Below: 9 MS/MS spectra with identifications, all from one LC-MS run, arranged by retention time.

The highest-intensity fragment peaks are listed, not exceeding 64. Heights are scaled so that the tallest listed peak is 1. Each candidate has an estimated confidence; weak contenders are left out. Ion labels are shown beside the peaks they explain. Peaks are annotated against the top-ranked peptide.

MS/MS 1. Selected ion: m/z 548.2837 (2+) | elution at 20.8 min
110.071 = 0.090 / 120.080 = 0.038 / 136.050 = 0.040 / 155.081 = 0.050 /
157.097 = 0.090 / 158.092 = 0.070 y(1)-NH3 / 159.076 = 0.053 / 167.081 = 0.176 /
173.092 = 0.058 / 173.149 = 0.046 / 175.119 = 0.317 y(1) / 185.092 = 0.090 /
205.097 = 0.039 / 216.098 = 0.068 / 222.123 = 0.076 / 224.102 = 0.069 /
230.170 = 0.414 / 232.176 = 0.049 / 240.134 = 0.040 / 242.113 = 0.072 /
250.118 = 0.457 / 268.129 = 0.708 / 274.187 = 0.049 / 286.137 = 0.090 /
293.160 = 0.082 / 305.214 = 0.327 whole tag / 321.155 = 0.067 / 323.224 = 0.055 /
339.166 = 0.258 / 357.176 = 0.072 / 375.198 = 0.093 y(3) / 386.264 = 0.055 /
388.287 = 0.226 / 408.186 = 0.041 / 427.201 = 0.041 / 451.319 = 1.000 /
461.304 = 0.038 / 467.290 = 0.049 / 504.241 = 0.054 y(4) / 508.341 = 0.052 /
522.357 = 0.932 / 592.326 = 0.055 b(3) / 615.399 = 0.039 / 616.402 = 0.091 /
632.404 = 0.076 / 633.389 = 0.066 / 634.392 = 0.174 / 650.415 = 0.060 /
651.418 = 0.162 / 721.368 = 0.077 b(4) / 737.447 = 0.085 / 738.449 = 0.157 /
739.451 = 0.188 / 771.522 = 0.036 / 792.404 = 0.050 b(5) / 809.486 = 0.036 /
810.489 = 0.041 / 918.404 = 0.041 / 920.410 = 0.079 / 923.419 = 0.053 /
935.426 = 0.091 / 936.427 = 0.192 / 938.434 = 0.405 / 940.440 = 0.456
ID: (+304.21)-SAEEAER
Certainty: fairly confident
Bonds covered: 4 of 6

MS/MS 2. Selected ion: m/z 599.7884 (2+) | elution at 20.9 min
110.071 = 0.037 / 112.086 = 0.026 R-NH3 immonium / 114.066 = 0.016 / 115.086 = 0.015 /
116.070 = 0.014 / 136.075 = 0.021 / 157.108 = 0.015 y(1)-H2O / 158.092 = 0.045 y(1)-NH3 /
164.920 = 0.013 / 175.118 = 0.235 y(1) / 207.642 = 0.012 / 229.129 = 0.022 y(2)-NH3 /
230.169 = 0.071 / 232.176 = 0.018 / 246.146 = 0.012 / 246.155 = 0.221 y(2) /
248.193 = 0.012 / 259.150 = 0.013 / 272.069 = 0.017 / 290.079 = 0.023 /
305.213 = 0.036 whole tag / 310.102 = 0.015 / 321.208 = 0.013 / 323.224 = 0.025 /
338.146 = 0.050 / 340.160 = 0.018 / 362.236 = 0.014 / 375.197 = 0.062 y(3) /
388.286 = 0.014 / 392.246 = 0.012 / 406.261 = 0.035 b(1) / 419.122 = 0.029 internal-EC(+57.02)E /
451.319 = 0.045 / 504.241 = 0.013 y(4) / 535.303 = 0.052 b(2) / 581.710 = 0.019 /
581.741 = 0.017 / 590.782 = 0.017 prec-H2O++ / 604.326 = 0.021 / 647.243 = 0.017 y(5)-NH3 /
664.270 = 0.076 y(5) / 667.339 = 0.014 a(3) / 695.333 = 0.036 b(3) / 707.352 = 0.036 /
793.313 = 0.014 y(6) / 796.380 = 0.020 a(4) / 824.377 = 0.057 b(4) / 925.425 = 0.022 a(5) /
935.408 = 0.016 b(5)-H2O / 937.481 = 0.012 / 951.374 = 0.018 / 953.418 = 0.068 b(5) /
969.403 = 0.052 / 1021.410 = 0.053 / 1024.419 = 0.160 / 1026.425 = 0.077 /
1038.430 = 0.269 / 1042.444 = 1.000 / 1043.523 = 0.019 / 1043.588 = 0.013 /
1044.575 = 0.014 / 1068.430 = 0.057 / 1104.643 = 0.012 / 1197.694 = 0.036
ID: (+304.21)-TEC(+57.02)EEAR
Certainty: confident
Bonds covered: 6 of 6

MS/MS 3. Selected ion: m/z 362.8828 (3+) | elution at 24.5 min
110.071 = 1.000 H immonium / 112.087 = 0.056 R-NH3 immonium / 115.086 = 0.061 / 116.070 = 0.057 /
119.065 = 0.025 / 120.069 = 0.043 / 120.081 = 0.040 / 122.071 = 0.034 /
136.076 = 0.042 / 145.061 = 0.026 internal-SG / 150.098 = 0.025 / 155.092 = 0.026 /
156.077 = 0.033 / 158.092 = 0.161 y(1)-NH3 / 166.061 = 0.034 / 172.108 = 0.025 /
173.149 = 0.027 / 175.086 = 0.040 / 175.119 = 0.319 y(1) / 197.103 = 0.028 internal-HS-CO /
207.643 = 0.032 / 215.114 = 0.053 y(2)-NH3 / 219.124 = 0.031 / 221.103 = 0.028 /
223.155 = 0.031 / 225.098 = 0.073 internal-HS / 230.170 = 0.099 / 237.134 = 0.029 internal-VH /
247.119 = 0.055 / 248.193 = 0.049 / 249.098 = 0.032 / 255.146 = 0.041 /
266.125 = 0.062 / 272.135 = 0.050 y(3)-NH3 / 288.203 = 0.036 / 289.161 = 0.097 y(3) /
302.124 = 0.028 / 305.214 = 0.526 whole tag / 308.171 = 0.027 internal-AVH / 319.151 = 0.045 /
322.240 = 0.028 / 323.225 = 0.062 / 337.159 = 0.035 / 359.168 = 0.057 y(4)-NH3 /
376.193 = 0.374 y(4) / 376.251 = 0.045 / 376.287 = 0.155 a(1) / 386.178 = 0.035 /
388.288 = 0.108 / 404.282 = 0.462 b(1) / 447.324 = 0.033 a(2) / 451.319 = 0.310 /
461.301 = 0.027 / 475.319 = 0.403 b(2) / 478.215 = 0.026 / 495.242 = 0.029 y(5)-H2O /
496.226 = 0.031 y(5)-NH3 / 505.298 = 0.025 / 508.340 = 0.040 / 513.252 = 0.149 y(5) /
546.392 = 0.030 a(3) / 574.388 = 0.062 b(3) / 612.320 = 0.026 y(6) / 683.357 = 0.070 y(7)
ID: (+304.21)-VAVHSGGR
Certainty: confident
Bonds covered: 6 of 7

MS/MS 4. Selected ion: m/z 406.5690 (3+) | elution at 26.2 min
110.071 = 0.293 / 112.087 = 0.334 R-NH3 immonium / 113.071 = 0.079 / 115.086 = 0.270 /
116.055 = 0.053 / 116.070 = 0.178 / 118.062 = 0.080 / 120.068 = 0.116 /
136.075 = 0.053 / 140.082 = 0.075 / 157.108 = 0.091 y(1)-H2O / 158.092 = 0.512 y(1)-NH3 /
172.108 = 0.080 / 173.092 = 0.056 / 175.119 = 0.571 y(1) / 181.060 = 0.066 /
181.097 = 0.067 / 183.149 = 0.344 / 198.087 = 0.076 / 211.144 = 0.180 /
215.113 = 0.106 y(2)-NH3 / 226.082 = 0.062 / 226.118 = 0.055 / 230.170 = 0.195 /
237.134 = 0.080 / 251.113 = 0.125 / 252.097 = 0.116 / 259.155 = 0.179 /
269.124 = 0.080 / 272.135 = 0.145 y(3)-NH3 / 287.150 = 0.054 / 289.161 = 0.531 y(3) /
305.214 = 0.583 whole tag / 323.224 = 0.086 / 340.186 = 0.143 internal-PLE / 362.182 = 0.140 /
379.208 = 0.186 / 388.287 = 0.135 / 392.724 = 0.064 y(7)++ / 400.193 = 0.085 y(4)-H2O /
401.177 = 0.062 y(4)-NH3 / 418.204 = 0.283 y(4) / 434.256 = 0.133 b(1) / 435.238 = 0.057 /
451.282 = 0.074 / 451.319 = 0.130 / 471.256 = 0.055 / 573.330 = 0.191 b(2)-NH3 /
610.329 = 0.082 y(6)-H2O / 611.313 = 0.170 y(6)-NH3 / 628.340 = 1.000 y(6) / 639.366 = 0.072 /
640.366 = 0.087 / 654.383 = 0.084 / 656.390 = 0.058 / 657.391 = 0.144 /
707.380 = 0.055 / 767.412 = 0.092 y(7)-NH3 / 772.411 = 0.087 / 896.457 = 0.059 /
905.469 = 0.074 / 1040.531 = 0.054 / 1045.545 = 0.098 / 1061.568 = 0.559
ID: (+304.21)-ERPLEGGR
Certainty: confident
Bonds covered: 5 of 7

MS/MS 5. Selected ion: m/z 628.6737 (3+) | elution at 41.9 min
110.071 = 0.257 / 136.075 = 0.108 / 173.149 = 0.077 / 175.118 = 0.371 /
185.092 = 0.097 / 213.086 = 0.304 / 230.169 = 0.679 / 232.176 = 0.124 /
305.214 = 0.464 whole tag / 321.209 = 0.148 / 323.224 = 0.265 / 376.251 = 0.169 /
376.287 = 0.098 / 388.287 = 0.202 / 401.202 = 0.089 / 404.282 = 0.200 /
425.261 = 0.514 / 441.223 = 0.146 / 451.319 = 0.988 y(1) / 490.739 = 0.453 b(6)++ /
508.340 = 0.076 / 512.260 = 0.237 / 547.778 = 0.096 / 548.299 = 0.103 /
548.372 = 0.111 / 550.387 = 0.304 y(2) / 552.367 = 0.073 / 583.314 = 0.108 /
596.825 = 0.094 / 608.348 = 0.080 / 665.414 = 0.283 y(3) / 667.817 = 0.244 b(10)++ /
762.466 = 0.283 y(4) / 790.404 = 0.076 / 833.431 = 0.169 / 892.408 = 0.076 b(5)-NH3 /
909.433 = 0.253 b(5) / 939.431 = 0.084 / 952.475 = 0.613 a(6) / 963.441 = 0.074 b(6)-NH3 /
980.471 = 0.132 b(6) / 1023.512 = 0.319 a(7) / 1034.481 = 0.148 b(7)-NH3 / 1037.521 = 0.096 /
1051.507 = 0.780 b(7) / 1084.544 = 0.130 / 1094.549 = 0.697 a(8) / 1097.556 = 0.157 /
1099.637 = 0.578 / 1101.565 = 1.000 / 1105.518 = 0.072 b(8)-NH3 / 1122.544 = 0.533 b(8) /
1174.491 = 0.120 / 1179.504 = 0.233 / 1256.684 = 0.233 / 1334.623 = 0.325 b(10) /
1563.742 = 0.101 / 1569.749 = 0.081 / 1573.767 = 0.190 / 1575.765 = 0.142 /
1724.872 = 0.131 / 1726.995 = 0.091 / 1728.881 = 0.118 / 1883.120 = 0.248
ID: (+304.21)-RAC(+57.02)GC(+57.02)AAAPDVK(+304.21)
Certainty: confident
Bonds covered: 7 of 11

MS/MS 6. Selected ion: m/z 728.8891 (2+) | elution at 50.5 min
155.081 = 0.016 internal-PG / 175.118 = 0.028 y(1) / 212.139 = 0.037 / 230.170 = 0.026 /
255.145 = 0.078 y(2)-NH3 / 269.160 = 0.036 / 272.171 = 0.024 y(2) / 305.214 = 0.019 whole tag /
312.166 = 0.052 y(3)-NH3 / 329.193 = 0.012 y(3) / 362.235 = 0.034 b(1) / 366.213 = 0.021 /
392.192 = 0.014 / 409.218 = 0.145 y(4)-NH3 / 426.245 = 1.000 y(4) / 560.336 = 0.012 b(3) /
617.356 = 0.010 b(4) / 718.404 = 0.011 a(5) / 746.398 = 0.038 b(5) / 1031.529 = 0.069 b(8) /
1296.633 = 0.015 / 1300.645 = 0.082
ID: (+304.21)-GPTGELGDPGPR
Certainty: confident
Bonds covered: 8 of 11

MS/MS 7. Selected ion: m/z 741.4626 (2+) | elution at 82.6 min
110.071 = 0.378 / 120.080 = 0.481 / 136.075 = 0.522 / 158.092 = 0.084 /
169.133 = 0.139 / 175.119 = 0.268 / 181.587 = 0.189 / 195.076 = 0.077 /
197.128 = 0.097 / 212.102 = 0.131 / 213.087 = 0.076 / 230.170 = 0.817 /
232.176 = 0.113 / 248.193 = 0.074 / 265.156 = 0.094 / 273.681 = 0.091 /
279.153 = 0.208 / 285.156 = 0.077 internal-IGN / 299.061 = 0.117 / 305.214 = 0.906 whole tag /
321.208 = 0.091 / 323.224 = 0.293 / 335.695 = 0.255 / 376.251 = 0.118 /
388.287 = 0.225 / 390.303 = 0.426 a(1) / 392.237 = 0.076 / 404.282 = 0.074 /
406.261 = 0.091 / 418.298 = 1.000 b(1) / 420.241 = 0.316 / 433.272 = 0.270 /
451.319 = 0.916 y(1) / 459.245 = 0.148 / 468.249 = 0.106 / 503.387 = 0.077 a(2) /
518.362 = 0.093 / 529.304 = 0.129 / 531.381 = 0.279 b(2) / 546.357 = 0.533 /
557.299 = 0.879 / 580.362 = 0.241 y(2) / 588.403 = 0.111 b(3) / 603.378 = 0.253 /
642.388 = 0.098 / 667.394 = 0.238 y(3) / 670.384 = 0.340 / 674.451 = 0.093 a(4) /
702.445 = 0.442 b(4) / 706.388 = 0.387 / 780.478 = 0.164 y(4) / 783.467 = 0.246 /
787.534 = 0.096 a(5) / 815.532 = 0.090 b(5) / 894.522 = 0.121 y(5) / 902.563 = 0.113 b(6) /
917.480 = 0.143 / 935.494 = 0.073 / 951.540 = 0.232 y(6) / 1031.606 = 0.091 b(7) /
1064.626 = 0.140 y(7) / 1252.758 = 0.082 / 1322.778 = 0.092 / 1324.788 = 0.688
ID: (+304.21)-LIGNLSEK(+304.21)
Certainty: confident
Bonds covered: 7 of 7

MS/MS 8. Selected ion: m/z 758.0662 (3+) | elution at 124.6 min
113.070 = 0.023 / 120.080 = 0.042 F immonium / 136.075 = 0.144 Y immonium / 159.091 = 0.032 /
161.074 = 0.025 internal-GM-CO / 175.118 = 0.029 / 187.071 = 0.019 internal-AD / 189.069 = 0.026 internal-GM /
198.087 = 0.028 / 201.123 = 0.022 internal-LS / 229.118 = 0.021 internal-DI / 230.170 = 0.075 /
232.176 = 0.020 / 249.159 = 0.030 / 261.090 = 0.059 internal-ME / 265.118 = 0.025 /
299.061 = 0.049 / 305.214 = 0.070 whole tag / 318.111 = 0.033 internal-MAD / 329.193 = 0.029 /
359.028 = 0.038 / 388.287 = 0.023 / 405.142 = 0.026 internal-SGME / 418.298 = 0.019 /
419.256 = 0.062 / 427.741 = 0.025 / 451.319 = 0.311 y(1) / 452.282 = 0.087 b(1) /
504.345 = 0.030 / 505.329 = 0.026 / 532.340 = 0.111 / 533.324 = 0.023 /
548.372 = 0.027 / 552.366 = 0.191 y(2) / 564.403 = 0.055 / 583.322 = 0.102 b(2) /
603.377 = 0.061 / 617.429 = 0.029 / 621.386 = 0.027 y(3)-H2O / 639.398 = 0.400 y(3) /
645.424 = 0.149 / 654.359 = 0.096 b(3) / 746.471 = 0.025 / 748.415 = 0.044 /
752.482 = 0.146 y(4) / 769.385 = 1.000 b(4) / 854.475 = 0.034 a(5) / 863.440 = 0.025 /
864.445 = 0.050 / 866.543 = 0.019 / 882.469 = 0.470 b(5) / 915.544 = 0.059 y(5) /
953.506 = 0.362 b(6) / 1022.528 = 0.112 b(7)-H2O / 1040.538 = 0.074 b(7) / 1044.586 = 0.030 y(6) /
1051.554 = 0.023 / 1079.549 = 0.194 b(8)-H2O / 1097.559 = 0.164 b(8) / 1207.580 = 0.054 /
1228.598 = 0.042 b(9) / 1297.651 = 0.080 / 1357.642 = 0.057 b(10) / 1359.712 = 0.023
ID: (+304.21)-FMADIASGMEYLSTK(+304.21)
Certainty: confident
Bonds covered: 14 of 14

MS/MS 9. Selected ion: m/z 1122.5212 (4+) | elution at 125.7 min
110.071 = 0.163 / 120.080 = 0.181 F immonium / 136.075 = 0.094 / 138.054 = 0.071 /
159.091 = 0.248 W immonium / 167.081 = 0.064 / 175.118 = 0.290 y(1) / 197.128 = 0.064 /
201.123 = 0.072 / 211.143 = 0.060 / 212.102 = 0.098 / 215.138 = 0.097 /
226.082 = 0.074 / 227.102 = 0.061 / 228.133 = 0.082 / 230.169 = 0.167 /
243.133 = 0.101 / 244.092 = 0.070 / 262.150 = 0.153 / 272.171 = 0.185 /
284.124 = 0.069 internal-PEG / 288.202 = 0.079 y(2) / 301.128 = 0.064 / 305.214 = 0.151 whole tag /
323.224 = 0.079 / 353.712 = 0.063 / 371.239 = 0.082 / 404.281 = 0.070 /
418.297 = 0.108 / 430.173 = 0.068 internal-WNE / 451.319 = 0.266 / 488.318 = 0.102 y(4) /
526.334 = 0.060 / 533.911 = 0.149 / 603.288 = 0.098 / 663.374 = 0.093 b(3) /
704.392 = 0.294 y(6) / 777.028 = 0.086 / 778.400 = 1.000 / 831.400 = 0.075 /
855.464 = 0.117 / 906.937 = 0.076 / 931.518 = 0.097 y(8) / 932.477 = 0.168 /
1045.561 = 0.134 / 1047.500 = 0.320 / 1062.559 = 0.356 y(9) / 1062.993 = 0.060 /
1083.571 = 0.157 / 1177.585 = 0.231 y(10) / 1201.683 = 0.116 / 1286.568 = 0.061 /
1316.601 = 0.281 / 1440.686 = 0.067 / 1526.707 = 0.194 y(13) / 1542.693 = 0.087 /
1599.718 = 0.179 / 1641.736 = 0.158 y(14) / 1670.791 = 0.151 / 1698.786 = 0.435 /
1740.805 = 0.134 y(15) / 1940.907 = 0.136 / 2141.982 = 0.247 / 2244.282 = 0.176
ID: (+304.21)-SRDNGPDGM(+15.99)EPEGVIESNWNEIVDSFDDMNLSESLLR
Certainty: fairly confident
Bonds covered: 11 of 36

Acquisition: Biological source: Mus musculus. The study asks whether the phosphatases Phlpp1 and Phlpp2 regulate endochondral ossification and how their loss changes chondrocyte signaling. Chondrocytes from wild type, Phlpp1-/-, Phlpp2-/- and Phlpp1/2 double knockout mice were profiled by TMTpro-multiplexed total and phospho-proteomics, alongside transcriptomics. Sample details: material: chondrocytes; extract: total protein (unenriched); fraction: 03. Protein digestion was performed with trypsin. The experiment used Orbitrap Fusion Lumos as its mass spectrometer.